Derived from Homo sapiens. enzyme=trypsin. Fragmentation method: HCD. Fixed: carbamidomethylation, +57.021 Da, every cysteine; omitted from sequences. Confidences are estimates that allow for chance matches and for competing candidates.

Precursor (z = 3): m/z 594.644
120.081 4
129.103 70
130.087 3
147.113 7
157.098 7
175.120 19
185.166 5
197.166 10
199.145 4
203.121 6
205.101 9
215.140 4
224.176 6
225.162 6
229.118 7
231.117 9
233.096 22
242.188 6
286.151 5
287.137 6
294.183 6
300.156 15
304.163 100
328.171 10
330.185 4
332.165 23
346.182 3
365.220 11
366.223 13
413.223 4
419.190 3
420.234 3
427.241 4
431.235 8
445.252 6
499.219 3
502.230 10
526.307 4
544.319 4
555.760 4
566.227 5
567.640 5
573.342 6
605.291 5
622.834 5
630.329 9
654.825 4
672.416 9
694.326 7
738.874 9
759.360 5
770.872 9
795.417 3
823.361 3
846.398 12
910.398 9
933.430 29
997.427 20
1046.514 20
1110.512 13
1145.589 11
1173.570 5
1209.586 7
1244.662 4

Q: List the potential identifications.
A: KLTMVVLSSEKM(ox)DER
Confidence: 99%

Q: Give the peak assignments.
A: y1 at 175.120, b2-H2O at 224.176, b2-NH3 at 225.162, b2 at 242.188, y2-H2O at 286.151, y2-NH3 at 287.137, y2 at 304.163, int LTM-H2O at 328.171, int MVV at 330.185, int TMV at 332.165, int LTM at 346.182, y3 at 419.190, int TMVV at 431.235, int LTMV at 445.252, y8++ at 499.219, y4-CH4SO at 502.230, y9++ at 555.760, y4 at 566.227, b5 at 573.342, y10++ at 605.291, y11-CH4SO++ at 622.834, y11++ at 654.825, b6 at 672.416, y5 at 694.326, y13-CH4SO++ at 738.874, y13++ at 770.872, y6 at 823.361, y7-CH4SO at 846.398, y7 at 910.398, y8-CH4SO at 933.430, y8 at 997.427, y9-CH4SO at 1046.514, y9 at 1110.512, y10-CH4SO at 1145.589, y10 at 1209.586